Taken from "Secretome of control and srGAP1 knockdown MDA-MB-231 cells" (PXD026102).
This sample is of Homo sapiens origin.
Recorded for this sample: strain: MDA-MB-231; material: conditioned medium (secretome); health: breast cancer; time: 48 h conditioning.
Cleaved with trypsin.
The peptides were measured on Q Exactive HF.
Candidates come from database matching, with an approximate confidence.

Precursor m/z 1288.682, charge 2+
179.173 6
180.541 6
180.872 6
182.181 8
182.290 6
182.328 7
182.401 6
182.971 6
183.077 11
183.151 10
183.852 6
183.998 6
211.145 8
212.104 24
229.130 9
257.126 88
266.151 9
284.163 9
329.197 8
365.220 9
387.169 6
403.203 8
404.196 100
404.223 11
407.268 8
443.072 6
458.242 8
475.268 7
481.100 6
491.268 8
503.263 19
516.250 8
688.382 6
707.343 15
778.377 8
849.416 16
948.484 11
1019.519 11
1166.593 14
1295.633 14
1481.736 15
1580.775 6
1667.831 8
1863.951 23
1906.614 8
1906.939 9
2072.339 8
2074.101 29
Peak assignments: 183.151 int PL-CO, 211.145 int PL, 229.130 a2, 257.126 b2, 266.151 int PVS-H2O, 284.163 int PVS, 387.169 b3-NH3, 404.196 b3, 407.268 int VPLP, 475.268 a4, 491.268 y4, 503.263 b4, 707.343 y6, 778.377 y7, 849.416 y8, 948.484 y9, 1019.519 y10, 1166.593 y11, 1295.633 y12, 1481.736 y14, 1667.831 y16, 1863.951 y18, 2074.101 y20
Proposed peptide: [Carbamidomethyl]-AQFVPLPVSVSVEFAVAATDC[Carbamidomethyl]IAK
Estimated probability: 0.75
Measured neutral mass: 2575.349 Da